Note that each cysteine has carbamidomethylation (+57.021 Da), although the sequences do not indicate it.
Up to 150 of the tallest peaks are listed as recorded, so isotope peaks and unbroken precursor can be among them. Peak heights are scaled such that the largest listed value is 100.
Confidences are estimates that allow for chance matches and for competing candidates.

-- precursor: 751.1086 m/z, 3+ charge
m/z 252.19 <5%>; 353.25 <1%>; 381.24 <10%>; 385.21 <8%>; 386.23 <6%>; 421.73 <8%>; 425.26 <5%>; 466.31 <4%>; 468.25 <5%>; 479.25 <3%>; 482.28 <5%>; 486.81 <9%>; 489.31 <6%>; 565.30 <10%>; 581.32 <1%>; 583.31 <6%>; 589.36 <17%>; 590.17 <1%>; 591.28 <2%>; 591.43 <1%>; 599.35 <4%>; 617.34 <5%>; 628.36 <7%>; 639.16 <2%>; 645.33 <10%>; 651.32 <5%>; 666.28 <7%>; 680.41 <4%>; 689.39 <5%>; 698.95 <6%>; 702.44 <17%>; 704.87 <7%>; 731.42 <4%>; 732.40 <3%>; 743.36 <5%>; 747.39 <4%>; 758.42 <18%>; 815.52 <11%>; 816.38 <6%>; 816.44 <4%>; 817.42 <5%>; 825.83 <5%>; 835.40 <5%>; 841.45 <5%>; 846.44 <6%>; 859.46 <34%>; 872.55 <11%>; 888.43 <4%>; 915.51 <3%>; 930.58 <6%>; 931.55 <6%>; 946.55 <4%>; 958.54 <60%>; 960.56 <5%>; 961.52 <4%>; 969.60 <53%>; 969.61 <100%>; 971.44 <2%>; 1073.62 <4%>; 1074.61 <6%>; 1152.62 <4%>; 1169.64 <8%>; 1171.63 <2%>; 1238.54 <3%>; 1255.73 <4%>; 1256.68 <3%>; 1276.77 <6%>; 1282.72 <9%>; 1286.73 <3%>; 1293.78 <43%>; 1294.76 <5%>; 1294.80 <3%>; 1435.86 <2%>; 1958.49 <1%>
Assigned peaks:
* 589.36 = y(5)
* 702.44 = y(6) +L
* 815.52 = y(7) +I
* 872.55 = y(8) +G
* 969.61 = y(9) +P
* 1293.78 = y(12) +PNL
* 482.28 = b(4)
* 645.33 = b(5) +Y
* 758.42 = b(6) +I
* 859.46 = b(7) +T
* 958.54 = b(8) +V
* 1169.64 = b(10) +PN
* 1282.72 = b(11) +L
* 1276.77 = y(12)-NH3
* 252.19 = b(2)-H2O
* 841.45 = b(7)-H2O
* 421.73 = b(7)-NH3++
* 1152.62 = b(10)-NH3
* 617.34 = a(5)
* 1294.80 = y(12) isotope
Top candidate: LRDPYITVPNLPGILTSLIR [near certain]
PTMs: none
Matched intensity: 57%
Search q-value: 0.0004
Protein: Sugar transporter SWEET1 (Slc50a1, Q9CXK4)
Location: 182-201
Organism: Mus musculus

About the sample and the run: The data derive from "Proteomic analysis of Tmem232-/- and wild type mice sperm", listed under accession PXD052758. This sample is of Mus musculus origin. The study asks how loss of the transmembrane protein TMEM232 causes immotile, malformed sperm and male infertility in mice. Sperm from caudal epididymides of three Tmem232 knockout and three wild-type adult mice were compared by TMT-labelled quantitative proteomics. Sample details: material: sperm from caudal epididymis; time: 8 weeks old; multiplexed genotypes: Tmem232 knockout and wild type. The protein sample was treated with trypsin for digestion. The instrument was timsTOF Pro. Fragments with a clear isotope pattern were recalculated as singly charged ions.